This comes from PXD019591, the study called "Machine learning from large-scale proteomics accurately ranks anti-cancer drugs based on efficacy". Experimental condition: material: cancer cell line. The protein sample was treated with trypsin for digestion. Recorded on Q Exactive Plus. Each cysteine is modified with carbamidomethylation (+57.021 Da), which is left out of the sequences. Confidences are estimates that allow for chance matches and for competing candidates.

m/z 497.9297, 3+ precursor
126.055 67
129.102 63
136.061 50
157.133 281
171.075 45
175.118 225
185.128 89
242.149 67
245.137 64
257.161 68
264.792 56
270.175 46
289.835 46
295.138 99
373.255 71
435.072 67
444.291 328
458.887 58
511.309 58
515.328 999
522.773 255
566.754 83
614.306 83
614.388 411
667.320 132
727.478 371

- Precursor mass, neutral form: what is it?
  Multiplying (m/z − 1.00728) by 3 gives a neutral mass of 1490.767 Da.

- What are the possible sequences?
  1. ALMGS[Phospho]PQLVAAVVR | confident, 99%

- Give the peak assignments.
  {"515.328": "y5", "727.478": "y7", "444.291": "y4", "157.133": "a2", "175.118": "y1", "667.320": "b7-H3PO4", "185.128": "b2", "373.255": "y3", "257.161": "y2-NH3", "242.149": "int. QL", "511.309": "y10-H3PO4++"}